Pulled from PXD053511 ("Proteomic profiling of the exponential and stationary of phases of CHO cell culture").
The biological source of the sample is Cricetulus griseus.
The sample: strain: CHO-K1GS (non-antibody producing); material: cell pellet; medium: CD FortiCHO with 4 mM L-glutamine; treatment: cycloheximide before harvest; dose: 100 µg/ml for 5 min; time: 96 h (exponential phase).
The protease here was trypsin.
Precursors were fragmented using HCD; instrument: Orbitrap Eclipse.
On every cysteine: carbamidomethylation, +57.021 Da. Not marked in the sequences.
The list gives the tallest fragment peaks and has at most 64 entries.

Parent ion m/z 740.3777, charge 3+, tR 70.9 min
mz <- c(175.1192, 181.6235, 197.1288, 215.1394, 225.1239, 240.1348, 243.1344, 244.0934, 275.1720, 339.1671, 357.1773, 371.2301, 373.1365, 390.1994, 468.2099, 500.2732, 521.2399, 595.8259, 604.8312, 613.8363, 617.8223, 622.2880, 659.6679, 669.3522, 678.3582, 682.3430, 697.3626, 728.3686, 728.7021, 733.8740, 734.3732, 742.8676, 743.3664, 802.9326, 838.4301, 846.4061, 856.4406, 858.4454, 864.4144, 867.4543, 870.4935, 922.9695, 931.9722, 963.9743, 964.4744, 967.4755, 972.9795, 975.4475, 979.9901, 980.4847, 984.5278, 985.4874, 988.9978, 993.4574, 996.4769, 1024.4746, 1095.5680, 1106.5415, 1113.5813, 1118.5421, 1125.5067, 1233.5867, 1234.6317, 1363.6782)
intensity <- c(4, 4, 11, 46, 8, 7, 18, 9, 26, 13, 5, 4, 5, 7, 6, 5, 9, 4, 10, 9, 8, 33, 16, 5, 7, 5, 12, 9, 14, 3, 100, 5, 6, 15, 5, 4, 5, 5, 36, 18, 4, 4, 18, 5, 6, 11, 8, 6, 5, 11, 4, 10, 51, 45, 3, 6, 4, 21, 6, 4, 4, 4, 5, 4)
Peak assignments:
275.1720 → y3 +GAK
390.1994 → y4 +D
521.2399 → y5 +M
622.2880 → y6 +T
864.4144 → y8 +EL
993.4574 → y9 +E
1106.5415 → y10 +L
1234.6317 → y11 +K
617.8223 → y11^2+
1363.6782 → y12 +E
682.3430 → y12^2+
802.9326 → y14^2+ +KL
867.4543 → y15^2+ +E
931.9722 → y16^2+ +E
988.9978 → y17^2+ +N
659.6679 → y17^3+
697.3626 → y18^3+ +L
243.1344 → b2 +EL
357.1773 → b3 +N
856.4406 → b7
985.4874 → b8 +E
1113.5813 → b9 +K
613.8363 → b10^2+ +L
678.3582 → b11^2+ +E
972.9795 → b16^2+
846.4061 → y8-H2O
975.4475 → y9-H2O
858.4454 → y15-H2O^2+
922.9695 → y16-H2O^2+
979.9901 → y17-H2O^2+
980.4847 → y17-NH3^2+
225.1239 → b2-H2O
339.1671 → b3-H2O
468.2099 → b4-H2O
838.4301 → b7-H2O
967.4755 → b8-H2O
1095.5680 → b9-H2O
604.8312 → b10-H2O^2+
669.3522 → b11-H2O^2+
733.8740 → b12-H2O^2+
963.9743 → b16-H2O^2+
964.4744 → b16-NH3^2+
215.1394 → a2
734.3732 → precursor-H2O^3+
244.0934 → internal NE
371.2301 → internal EKL
373.1365 → internal NEE
500.2732 → internal EEKL
Candidate: ELNEEKLEKLEELTMDGAK
ID confidence: 99%
Competing matches: none in contention
PTMs: none; Chemical formula: C94H159N23O36S; Monoisotopic mass: 2218.1039 Da; Share of listed intensity explained: 88%; Cleavages seen: 14 of 18; Protein: Nucleolar protein 56 (Nop56, G3H451); Precursor neutral mass: 2218.111 Da